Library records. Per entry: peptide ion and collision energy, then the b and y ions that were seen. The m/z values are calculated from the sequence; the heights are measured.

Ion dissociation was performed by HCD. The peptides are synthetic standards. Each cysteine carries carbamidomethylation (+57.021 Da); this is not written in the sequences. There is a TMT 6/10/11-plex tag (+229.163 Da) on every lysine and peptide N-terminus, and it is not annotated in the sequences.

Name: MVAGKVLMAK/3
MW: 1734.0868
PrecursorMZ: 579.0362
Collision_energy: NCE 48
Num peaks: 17
361.211 100 b1
376.276 65 y1
447.313 45 y2
460.279 45 b2
473.301 26 b5(2+)
522.836 17 b6(2+)
531.316 22 b3
578.353 36 y3
579.378 30 b7(2+)
588.338 16 b4
602.896 3 y7(2+)
638.415 6 y8(2+)
644.898 5 b8(2+)
687.949 4 y9(2+)
691.437 24 y4
790.506 28 y5
945.596 3 b5

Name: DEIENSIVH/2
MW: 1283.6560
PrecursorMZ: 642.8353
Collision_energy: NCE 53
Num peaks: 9
156.077 79 y1
255.145 4 y2
345.197 42 b1
474.240 100 b2
587.324 34 b3
698.347 1 y6
716.366 33 b4
830.409 13 b5
917.441 1 b6

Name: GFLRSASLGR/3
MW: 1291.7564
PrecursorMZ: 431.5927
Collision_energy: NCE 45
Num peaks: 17
175.119 65 y1
232.140 22 y2
252.150 2 y5(2+)
287.192 77 b1
345.224 14 y3
352.226 13 b4(2+)
373.717 3 y7(2+)
395.742 5 b5(2+)
430.259 5 y8(2+)
431.261 6 b6(2+)
432.257 31 y4
434.260 100 b2
474.777 8 b7(2+)
503.294 21 y5
547.344 25 b3
590.326 50 y6
746.427 4 y7

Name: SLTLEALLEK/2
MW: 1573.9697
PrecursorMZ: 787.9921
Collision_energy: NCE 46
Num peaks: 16
317.202 100 b1
376.276 52 y1
430.286 61 b2
505.318 28 y2
531.334 85 b3
618.402 21 y3
644.418 36 b4
731.486 9 y4
773.461 75 b5
802.524 9 y5
844.498 44 b6
931.566 4 y6
957.582 11 b7
1044.650 2 y7
1070.666 1 b8
1145.698 1 y8

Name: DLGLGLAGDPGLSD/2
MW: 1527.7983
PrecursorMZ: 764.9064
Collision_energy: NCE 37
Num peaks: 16
134.045 5 y1
221.077 27 y2
334.161 6 y3
345.197 25 b1
391.182 3 y4
458.281 20 b2
488.235 68 y5
515.303 34 b3
603.262 2 y6
628.387 40 b4
685.408 92 b5
798.492 60 b6
869.529 31 b7
926.551 16 b8
1041.578 100 b9
1195.652 12 b11

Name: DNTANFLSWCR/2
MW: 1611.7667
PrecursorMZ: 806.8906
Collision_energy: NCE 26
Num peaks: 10
175.119 83 y1
335.150 18 y2
345.197 100 b1
459.240 35 b2
521.229 20 y3
560.288 38 b3
608.261 39 y4
631.325 41 b4
721.345 25 y5
745.368 78 b5

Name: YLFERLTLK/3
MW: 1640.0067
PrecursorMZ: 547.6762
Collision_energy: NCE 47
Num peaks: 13
376.276 98 y1
393.234 98 b1
430.300 12 y5(2+)
469.768 16 b5(2+)
489.360 55 y2
506.318 100 b2
568.355 6 y7(2+)
576.834 2 b7(2+)
590.407 56 y3
624.898 7 y8(2+)
653.386 51 b3
703.492 27 y4
782.429 30 b4

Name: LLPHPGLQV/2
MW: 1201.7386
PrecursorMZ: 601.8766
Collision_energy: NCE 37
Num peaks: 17
246.145 12 y2
343.254 37 b1
345.729 38 b4(2+)
359.229 4 y3
394.255 5 b5(2+)
416.250 1 y4
422.766 55 b6(2+)
456.338 100 b2
479.308 20 b7(2+)
513.303 41 y5
543.337 13 b8(2+)
553.391 20 b3
690.450 80 b4
747.415 2 y7
844.524 2 b6
860.499 1 y8
957.608 2 b7